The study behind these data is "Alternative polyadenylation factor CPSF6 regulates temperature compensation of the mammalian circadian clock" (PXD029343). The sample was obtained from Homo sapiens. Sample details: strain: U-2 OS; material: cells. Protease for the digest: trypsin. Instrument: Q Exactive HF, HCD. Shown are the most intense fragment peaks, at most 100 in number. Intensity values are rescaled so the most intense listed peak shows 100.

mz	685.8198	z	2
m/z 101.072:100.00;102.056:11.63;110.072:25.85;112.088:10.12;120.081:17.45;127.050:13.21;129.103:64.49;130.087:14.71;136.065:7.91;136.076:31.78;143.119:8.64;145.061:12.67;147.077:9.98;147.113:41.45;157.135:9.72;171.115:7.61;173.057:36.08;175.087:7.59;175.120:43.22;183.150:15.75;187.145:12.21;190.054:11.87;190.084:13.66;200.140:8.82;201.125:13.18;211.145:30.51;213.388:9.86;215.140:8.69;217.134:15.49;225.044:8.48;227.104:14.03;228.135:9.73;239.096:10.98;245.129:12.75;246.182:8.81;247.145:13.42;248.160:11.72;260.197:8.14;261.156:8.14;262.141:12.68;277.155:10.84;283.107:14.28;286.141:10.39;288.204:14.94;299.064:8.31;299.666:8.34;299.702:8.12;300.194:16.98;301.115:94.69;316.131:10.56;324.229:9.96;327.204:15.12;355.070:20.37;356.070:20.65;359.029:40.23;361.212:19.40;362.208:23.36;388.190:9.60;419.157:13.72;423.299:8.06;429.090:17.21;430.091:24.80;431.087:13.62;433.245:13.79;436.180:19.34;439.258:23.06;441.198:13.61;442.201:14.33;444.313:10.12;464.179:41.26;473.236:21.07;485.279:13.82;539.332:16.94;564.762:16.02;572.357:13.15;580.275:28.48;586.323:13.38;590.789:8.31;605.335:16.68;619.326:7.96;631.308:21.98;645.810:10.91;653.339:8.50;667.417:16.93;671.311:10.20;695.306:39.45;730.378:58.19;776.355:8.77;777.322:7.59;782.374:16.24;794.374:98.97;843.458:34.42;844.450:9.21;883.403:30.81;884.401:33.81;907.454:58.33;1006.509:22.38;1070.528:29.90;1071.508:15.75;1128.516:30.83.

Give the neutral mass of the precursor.
Neutral mass: 1369.625 Da; formula: (m/z − 1.00728) × 2.

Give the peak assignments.
147.113 (y1), 248.160 (y2), 362.208 (y3), 433.245 (y4), 580.275 (y5), 695.306 (y6), 794.374 (y7), 907.454 (y8), 1070.528 (y9), 173.057 (b2), 301.115 (b3), 464.179 (b4), 129.103 (y1-H2O), 130.087 (y1-NH3), 631.308 (y6-CH4SO), 730.378 (y7-CH4SO), 776.355 (y7-H2O), 843.458 (y8-CH4SO), 590.789 (y10-H2O 2+), 283.107 (b3-H2O), 145.061 (a2), 101.072 (immonium Q), 136.076 (immonium Y)

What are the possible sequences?
GDQYIVDM[Oxidation]ANTK
Est. probability: 0.99

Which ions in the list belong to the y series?
y1, y2, y3, y4, y5, y6, y7, y8 and y9.

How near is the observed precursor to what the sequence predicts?
Calculated m/z: 685.8165; error: +4.9 ppm.

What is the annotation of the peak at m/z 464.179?
The ion at m/z 464.179 is b4, corresponding to the first 4 residues (GDQY), charge 1+.

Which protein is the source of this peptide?
WD repeat-containing protein 70 (WDR70, Q9NW82), residues 269 to 280.